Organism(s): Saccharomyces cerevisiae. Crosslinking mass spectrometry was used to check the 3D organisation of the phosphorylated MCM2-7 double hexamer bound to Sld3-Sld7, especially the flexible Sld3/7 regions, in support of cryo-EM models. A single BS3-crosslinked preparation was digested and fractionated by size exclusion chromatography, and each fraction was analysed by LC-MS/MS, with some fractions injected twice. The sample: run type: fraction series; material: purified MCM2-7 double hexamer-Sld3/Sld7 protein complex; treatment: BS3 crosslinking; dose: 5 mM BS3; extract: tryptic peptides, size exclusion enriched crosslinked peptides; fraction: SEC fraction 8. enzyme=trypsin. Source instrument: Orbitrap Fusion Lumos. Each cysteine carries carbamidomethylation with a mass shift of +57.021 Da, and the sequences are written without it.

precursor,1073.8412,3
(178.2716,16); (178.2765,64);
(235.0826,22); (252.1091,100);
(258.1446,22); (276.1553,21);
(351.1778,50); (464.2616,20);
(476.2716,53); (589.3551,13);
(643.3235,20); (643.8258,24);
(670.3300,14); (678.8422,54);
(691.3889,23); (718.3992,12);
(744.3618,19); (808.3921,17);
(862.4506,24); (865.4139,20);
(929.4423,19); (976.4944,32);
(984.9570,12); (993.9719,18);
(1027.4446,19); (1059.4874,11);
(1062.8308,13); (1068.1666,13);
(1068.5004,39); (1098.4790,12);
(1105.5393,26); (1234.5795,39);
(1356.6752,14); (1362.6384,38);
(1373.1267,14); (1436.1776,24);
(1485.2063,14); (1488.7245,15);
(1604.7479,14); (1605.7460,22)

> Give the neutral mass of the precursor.
It comes to 3218.502 Da, via (m/z − 1.00728) × 3.

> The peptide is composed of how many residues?
A total of 29 residues.

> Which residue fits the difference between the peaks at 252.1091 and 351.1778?
The spacing of 99.0687 matches valine (V), whose residue mass is 99.0684.

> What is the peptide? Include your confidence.
- NHVINIHTGNANAMQNQQEENGSEISIEK | 0.99

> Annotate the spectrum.
235.08 = b2-NH3; 252.11 = b2; 258.14 = y2-H2O; 276.16 = y2; 351.18 = b3; 464.26 = b4; 476.27 = y4; 589.36 = y5; 643.32 = b12^2; 643.83 = b12^2 13C; 670.33 = b13-NH3^2; 678.84 = b13^2; 691.39 = b6; 718.40 = y6; 744.36 = b14^2; 808.39 = b15^2; 862.45 = y8; 865.41 = b16^2; 929.44 = b17^2; 976.49 = y9; 984.96 = b18-NH3^2; 1068.17 = prec-NH3^3; 1068.50 = prec-NH3^3 13C; 1105.54 = y10; 1234.58 = y11; 1356.68 = b13; 1362.64 = y12; 1604.75 = y14; 1605.75 = y14 13C